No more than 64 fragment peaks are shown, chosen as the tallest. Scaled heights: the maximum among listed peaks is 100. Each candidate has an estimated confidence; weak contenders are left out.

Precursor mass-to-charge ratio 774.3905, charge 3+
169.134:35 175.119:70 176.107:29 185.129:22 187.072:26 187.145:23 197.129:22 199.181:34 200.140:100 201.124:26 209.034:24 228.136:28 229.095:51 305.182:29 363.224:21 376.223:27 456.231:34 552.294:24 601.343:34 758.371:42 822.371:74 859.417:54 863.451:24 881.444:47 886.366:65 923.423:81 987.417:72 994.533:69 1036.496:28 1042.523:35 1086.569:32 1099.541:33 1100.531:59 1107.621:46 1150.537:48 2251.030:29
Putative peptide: AKGASHVETLINLTSM[Oxidation]M[Oxidation]EASAK, probability 0.90
PTMs: oxidation on M16 and oxidation on M17; Molecular formula: C96H165N27O35S2; Monoisotopic mass: 2320.1403 Da; Precursor error: +4.0 ppm; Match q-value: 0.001; Protein match: Lipoprotein (NITMOv2_4118, A0A0K2GHS3); Position in protein: 35-56; Precursor neutral mass: 2320.150 Da; Order not fixed by the main ion series: A1-K2, G3-H6, V7-T9, N12-L13, S15-E18, S20-K22
Annotation:
169.134 35 unassigned
175.119 70 unassigned
176.107 29 unassigned
185.129 22 unassigned
187.072 26 unassigned
187.145 23 unassigned
197.129 22 unassigned
199.181 34 unassigned
200.140 100 b2
201.124 26 y2-NH3
209.034 24 unassigned
228.136 28 unassigned
229.095 51 unassigned
305.182 29 y3
363.224 21 unassigned
376.223 27 y4
456.231 34 unassigned
552.294 24 b6
601.343 34 unassigned
758.371 42 unassigned
822.371 74 y8-CH4SO
859.417 54 unassigned
863.451 24 b9-H2O
881.444 47 b9
886.366 65 y8
923.423 81 unassigned
987.417 72 y9
994.533 69 b10
1036.496 28 y10-CH4SO
1042.523 35 unassigned
1086.569 32 unassigned
1099.541 33 unassigned
1100.531 59 unassigned
1107.621 46 b11
1150.537 48 y11-CH4SO
2251.030 29 unassigned

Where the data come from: The sample originates from Nitrospira moscoviensis. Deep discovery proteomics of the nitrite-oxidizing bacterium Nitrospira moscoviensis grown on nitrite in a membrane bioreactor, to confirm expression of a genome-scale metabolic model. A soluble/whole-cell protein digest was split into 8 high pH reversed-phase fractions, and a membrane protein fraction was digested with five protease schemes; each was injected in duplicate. Sample details: strain: M-1; genome: NZ_CP011801.1; material: cells; medium: NOB mineral salts medium with nitrite; setting: membrane bioreactor, steady state; extract: membrane protein fraction (DDM solubilised). The enzyme used for digestion was trypsin. Mass spectrometer: Q Exactive.